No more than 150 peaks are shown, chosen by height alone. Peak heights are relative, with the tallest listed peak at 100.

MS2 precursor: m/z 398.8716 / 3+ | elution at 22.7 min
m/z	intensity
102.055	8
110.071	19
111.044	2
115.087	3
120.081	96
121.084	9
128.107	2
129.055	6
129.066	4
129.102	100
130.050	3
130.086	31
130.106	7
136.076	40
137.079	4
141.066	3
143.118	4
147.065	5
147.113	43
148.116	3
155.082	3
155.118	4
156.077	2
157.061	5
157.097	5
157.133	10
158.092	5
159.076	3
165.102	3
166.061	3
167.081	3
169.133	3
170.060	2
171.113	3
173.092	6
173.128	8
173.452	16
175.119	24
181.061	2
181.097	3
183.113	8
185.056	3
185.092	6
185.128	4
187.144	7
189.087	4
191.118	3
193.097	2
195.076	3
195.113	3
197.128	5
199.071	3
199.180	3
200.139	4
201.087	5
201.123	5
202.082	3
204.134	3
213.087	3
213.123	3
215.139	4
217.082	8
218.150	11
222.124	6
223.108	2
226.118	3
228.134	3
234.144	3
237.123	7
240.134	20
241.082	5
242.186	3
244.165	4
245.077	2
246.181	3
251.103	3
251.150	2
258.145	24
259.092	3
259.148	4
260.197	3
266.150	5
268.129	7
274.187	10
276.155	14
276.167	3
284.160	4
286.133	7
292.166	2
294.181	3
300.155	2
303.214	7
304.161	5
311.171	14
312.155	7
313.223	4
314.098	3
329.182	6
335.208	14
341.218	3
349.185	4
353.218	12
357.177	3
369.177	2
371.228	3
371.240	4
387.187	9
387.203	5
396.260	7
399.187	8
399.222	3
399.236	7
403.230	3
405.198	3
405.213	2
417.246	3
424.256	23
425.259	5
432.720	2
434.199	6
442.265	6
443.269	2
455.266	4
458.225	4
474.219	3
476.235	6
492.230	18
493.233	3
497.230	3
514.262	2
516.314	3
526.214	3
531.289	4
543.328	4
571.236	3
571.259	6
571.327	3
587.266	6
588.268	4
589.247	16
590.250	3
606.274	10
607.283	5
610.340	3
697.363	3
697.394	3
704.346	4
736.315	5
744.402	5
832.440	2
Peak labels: 147.113 y1+, 276.155 y2+, 405.198 y3+, 492.230 y4+, 606.274 y5+, 258.145 b2+, 371.228 b3+, 442.265 b4+, 129.102 y1-H2O+, 130.086 y1-NH3+, 387.187 y3-H2O+, 474.219 y4-H2O+, 589.247 y5-NH3+, 736.315 y6-NH3+, 240.134 b2-H2O+, 353.218 b3-H2O+, 424.256 b4-H2O+, 213.123 b4-NH3++, 571.327 b5-H2O+, 102.055 a1+, 313.223 internal KLA, 120.081 imm. F, 121.084 imm. F isotope, 130.106 y1-H2O+ isotope, 148.116 y1+ isotope, 259.148 b2+ isotope, 425.259 b4-H2O+ isotope, 443.269 b4+ isotope, 493.233 y4+ isotope, 590.250 y5-NH3+ isotope, 607.283 y5+ isotope
Hits: {"EKLAFNSEEK": 0.99}
Molecular formula: C52H83N13O19; Monoisotopic mass: 1193.5928 Da; Backbone bonds with an ion: 8 of 9; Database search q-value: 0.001

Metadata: Species in the dataset: Sulfurospirillum multivorans and Sulfurospirillum cavolei NBRC 109482. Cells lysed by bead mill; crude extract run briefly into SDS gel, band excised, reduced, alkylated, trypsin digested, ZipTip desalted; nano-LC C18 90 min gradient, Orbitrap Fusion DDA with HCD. The protein sample was treated with trypsin for digestion. Note that the data were acquired on Orbitrap Fusion with HCD fragmentation.